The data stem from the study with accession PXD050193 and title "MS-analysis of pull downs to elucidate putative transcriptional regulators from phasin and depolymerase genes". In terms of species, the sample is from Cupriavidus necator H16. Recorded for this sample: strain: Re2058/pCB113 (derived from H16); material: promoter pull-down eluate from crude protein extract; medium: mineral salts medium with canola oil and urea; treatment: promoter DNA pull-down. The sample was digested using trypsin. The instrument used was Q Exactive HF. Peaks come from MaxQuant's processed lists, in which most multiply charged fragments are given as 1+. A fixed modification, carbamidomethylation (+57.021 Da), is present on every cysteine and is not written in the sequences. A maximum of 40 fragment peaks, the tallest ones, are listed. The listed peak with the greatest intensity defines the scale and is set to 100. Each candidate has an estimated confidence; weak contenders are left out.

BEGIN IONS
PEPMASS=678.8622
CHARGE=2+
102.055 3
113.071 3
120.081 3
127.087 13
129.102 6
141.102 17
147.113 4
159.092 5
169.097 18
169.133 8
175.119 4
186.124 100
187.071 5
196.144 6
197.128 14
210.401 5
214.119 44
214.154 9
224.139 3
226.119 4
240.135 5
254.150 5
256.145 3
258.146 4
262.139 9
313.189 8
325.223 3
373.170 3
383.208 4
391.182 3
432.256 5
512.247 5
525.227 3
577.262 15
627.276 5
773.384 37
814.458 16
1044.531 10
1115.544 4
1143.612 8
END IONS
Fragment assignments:
147.113: y1
262.139: y2
391.182: y3
577.262: y4
773.384: y6
1044.531: y9
1143.612: y10
214.119: b2
313.189: b3
129.102: y1-H2O
373.170: y3-H2O
186.124: a2
169.133: int. PV-CO
197.128: int. PV
240.135: int. VGT-H2O
258.146: int. VGT
383.208: int. PVW
512.247: int. PVWE
627.276: int. PVWED
102.055: imm. E
159.092: imm. W
Proposed peptide: NVVGTIPVWEDK
P(correct): 99%
Elemental formula: C62H97N15O19 | Calculated monoisotopic mass: 1355.7085 Da | Mass error: +1.0 ppm | Explained intensity: 70% | Protein match: ADP-ribose pyrophosphatase (H16_A1404, Q0KBT1) | Neutral mass: 1355.710 Da | Residues whose order the peaks leave open: N1-V2, G4-I6, P7-V8